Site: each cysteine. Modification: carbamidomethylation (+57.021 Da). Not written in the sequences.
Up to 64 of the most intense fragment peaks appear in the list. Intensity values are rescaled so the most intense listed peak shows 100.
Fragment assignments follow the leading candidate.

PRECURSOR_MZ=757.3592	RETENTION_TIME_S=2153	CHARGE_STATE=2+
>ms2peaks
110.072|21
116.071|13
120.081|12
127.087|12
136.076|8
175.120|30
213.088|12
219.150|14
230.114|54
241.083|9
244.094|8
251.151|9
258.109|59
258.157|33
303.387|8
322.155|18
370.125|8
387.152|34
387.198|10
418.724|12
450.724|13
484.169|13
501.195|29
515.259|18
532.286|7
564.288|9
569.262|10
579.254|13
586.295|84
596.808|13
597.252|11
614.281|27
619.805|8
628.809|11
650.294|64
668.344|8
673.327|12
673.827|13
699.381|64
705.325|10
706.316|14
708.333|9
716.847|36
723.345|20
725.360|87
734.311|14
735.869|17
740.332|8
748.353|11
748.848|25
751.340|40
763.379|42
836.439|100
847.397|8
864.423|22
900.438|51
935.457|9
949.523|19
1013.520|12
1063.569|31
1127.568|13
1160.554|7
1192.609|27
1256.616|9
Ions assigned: 110.072 = immonium H, 175.120 = y1, 230.114 = a2, 241.083 = b2-NH3, 244.094 = int. EN, 251.151 = int. LH, 258.109 = b2, 258.157 = y2-CH4SO, 322.155 = y2, 370.125 = b3-NH3, 387.152 = b3, 387.198 = y3-CH4SO, 418.724 = y7-CH4SO 2+, 450.724 = y7 2+, 484.169 = b4-NH3, 501.195 = b4, 515.259 = y4-CH4SO, 532.286 = y9-CH4SO 2+, 564.288 = y9 2+, 579.254 = y4, 586.295 = y5-CH4SO, 596.808 = y10-CH4SO 2+, 597.252 = b5-NH3, 614.281 = b5, 619.805 = y10-H2O 2+, 628.809 = y10 2+, 650.294 = y5, 699.381 = y6-CH4SO, 723.345 = a6, 725.360 = prec-CH4SO 2+, 734.311 = b6-NH3, 748.353 = prec-H2O 2+, 748.848 = prec-NH3 2+, 751.340 = b6, 763.379 = y6, 836.439 = y7-CH4SO, 847.397 = b7-NH3, 864.423 = b7, 900.438 = y7, 935.457 = b8, 949.523 = y8-CH4SO, 1013.520 = y8, 1063.569 = y9-CH4SO, 1127.568 = y9, 1192.609 = y10-CH4SO, 1256.616 = y10
Assignment: NE[Methyl]ENLHIAQEM[Oxidation]R 90%
Monoisotopic mass: 1512.6991 Da | Bonds covered: 9 of 11 | Neutral mass: 1512.704 Da | Residues the ladder does not order: N1-E2, Q9-E10

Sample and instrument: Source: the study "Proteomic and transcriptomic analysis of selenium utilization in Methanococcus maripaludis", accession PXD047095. The sample was obtained from Methanococcus maripaludis. Experimental condition: strain: JJ (DSM 2067); genome: CP026606; material: cells; medium: McSe medium. Protein cleavage by trypsin. Instrument: Q Exactive; fragmentation: HCD.